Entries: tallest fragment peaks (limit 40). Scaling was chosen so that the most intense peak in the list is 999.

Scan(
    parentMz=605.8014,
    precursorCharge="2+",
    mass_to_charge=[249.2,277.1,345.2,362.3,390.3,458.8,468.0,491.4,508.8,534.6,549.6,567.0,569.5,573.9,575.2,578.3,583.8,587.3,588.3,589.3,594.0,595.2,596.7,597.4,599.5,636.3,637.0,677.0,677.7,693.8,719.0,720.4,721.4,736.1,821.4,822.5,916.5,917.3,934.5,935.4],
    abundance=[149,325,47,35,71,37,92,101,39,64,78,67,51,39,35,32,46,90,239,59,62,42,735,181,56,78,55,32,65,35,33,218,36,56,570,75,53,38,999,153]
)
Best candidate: IYLTDNENTK [firm, 99%]
Modifications: none
Chemical formula: C52H83N13O20
Theoretical neutral mass: 1209.5877 Da
Order taken from the database: I1-Y2, T4-K10
Explained peaks: 821.4: y7+ | 934.5: y8+ | 468.0: y8++ | 277.1: b2+ | 390.3: b3+ | 345.2: y3-NH3+ | 587.3: y5-H2O+ | 916.5: y8-H2O+ | 249.2: a2+ | 578.3: a5+ | 491.4: b4+ or y4+ | 588.3: y5-NH3+ or b5-H2O+ | 720.4: y6+ or b6+ | 596.7: parent-H2O++ | 822.5: y7+ isotope | 917.3: y8-H2O+ isotope | 935.4: y8+ isotope

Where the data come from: Organisms in this study: Bathymodiolus thermophilus and Bathymodiolus azoricus. Experimental condition: material: gill tissue. Proteins were subjected to digestion with trypsin. Fragment m/z values are accurate only to about 0.5.